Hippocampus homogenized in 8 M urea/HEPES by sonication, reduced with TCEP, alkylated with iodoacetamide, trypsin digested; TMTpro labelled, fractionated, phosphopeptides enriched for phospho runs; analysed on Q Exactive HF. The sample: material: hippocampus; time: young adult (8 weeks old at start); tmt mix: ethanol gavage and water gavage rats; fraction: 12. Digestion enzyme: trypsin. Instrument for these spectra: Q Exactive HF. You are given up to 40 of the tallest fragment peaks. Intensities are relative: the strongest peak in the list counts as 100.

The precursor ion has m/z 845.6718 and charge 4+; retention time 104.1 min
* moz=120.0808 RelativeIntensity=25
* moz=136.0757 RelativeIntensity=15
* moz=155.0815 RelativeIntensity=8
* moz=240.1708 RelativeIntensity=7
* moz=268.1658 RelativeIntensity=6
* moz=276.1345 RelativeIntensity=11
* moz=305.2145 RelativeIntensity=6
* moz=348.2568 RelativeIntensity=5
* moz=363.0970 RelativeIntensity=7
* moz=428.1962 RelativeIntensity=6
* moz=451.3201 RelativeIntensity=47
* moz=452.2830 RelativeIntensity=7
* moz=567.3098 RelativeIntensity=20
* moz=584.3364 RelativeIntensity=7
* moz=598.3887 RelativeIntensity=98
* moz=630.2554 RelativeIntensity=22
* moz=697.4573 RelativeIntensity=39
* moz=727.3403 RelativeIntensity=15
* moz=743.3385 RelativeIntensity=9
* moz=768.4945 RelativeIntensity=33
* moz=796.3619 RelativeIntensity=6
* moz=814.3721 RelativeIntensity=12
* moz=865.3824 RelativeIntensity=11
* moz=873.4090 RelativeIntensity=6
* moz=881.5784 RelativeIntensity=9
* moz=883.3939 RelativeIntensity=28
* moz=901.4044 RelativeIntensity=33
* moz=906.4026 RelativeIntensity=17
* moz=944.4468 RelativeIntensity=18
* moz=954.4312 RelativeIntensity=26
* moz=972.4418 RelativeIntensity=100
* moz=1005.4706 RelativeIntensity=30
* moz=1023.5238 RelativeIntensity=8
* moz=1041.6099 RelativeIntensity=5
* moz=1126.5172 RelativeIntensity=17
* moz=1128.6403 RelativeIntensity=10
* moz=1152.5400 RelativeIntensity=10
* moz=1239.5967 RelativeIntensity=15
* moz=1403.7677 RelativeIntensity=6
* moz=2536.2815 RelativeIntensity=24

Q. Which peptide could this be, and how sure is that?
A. (tmtpro)-FDC(cam)SSAPGIC(cam)SDLYVFQSC(cam)LAVFK(tmtpro) - 99%

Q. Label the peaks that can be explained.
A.
- 120.0808: imm. F
- 136.0757: imm. Y
- 155.0815: PG internal
- 268.1658: PGI internal
- 276.1345: FQ internal
- 305.2145: tag ion
- 363.0970: DC(cam)S internal
- 428.1962: PGIC(cam) internal
- 451.3201: y1
- 452.2830: b1
- 567.3098: b2
- 598.3887: y2
- 630.2554: PGIC(cam)SD internal
- 697.4573: y3
- 727.3403: b3
- 768.4945: y4
- 796.3619: b4-H2O
- 814.3721: b4
- 873.4090: a5
- 881.5784: y5
- 883.3939: b5-H2O
- 901.4044: b5
- 944.4468: a6
- 954.4312: b6-H2O
- 972.4418: b6
- 1041.6099: y6
- 1126.5172: b8
- 1128.6403: y7
- 1239.5967: b9
- 1403.7677: y9

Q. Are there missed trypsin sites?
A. No, none.

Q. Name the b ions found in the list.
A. b1, b2, b3, b4, b5, b6, b8 and b9.

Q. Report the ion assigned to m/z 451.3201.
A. Assignment for m/z 451.3201: y1, i.e. the last residue (K), charge 1+.

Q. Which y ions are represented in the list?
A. y1, y2, y3, y4, y5, y6, y7 and y9.